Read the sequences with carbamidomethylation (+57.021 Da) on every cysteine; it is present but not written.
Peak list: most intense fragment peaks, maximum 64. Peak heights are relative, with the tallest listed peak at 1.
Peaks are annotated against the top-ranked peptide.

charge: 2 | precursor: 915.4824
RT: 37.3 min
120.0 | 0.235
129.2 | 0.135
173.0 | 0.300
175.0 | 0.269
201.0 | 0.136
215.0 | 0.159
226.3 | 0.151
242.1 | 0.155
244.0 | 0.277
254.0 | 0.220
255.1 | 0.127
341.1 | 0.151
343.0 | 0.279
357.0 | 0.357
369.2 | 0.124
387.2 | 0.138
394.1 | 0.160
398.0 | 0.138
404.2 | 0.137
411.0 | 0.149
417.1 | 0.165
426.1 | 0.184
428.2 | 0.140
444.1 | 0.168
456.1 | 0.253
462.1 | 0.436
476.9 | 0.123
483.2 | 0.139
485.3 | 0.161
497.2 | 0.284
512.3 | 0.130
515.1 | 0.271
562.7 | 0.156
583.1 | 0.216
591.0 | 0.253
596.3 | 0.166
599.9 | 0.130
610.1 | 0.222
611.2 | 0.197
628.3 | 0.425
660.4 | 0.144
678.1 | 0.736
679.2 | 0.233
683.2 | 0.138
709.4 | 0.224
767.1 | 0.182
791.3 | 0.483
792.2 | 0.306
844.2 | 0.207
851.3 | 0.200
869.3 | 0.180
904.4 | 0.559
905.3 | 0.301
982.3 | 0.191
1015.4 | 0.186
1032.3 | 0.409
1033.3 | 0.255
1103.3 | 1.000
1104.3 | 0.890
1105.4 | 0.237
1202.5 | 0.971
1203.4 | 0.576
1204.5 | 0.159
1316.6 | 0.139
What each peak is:
| m/z | ion |
|---|---|
| 175.0 | y1+ |
| 462.1 | y4+ |
| 591.0 | y5+ |
| 678.1 | y6+ |
| 791.3 | y7+ |
| 904.4 | y8+ |
| 1032.3 | y9+ |
| 1103.3 | y10+ |
| 1202.5 | y11+ |
| 173.0 | b2+ |
| 387.2 | b4+ |
| 515.1 | b5+ |
| 628.3 | b6+ |
| 1015.4 | y9-NH3+ |
| 254.0 | b3-H2O+ |
| 369.2 | b4-H2O+ |
| 497.2 | b5-H2O+ |
| 610.1 | b6-H2O+ |
| 709.4 | b7-H2O+ |
| 244.0 | a3+ |
| 679.2 | y6+ isotope |
| 792.2 | y7+ isotope |
| 905.3 | y8+ isotope |
| 1033.3 | y9+ isotope |
| 1203.4 | y11+ isotope |
Proposed peptide: ATVDQIVAQILSESAER 0.99
PTMs: none | Calculated mass: 1828.9531 Da | Mass error: -1.5 ppm | Backbone bonds with an ion: 12 of 16 | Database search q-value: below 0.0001 | Protein: Protein MBD-R2 (MBD-R2, Q9VGA4) | Residues: 127-143 | Measured neutral mass: 1828.950 Da

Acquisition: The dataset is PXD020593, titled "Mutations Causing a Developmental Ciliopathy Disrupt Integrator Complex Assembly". Species in the dataset: Drosophila melanogaster and Homo sapiens. The sample: strain: S2. Enzyme: trypsin. Instrument: Orbitrap Fusion. Low-resolution MS/MS; allow 0.5 m/z on fragment masses.